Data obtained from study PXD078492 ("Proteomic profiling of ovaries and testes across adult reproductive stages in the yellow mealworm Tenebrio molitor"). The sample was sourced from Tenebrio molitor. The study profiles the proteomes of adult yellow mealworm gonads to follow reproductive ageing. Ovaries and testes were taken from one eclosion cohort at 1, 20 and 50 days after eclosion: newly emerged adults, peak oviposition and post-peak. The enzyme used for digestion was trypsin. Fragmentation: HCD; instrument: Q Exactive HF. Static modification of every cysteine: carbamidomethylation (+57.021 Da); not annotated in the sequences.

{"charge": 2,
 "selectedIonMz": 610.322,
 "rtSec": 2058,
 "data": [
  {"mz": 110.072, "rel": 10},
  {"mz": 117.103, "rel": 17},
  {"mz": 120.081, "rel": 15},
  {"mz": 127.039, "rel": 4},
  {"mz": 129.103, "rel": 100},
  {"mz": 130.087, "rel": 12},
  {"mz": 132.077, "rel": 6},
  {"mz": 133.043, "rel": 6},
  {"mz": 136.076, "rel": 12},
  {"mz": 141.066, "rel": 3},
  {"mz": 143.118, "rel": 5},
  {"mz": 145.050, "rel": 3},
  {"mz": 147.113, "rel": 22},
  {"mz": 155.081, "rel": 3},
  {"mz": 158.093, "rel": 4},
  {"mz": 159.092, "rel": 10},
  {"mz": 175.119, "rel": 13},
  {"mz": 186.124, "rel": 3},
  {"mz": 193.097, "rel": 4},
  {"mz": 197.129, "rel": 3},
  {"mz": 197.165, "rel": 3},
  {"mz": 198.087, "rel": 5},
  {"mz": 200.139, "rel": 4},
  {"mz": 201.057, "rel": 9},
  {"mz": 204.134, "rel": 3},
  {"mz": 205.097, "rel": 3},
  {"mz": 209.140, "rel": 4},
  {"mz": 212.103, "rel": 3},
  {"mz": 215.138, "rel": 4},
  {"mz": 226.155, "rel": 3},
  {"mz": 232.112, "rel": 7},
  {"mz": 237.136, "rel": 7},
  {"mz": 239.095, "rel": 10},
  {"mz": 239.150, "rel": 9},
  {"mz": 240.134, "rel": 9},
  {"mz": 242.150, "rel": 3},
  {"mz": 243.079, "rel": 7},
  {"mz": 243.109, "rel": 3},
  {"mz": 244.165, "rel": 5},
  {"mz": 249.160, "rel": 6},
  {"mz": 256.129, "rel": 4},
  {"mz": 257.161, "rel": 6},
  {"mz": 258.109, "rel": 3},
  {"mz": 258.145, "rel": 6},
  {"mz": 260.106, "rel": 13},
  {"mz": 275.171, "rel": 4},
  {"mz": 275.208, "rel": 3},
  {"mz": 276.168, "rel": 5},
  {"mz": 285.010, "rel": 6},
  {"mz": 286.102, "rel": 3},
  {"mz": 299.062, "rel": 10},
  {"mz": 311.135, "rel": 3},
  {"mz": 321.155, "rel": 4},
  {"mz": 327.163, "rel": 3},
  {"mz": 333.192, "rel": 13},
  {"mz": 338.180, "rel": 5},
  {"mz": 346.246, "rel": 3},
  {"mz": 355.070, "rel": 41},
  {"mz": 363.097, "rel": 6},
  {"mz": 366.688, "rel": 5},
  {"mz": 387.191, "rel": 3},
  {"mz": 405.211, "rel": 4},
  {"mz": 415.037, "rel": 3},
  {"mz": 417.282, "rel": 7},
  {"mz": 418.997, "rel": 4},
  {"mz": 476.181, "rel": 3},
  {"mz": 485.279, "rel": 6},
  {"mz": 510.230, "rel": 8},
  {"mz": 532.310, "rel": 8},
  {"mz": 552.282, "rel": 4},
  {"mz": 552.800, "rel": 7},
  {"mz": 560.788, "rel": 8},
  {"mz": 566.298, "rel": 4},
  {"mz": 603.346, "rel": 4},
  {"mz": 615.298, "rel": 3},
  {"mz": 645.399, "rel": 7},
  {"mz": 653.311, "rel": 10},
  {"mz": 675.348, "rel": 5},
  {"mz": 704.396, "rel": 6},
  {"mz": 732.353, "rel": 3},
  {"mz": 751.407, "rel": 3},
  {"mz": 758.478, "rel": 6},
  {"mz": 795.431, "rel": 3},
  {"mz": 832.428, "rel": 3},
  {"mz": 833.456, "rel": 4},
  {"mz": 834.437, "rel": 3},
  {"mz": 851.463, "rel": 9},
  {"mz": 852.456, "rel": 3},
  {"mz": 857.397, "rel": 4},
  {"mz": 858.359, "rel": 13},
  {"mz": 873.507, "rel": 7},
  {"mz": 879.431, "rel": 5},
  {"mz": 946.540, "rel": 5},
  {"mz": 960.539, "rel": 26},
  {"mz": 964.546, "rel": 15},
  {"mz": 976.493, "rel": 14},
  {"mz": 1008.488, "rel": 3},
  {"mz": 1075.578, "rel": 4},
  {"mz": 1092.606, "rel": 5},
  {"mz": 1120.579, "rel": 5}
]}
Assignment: VCSDLIDAAKK - high, 99%
Bonds covered: 10 of 10; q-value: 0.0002; Residues the ladder does not order: none
What each peak is: 129.10 is y(1)-H2O; 130.09 is y(1)-NH3; 133.04 is immonium C(cam); 147.11 is y(1); 232.11 is a(2); 258.15 is y(5)-NH3²⁺; 260.11 is b(2); 275.21 is y(2); 346.25 is y(3); 417.28 is y(4); 532.31 is y(5); 560.79 is y(10)²⁺; 645.40 is y(6); 758.48 is y(7); 873.51 is y(8); 960.54 is y(9); 1120.58 is y(10)
Probable second peptide in the scan: KQLFTTNLQK (2+), giving 257.16 is b(2); 275.17 is y(2); 603.35 is y(5); 704.40 is y(6); 833.46 is b(7); 851.46 is y(7); 946.54 is b(8); 964.55 is y(8); 1092.61 is y(9)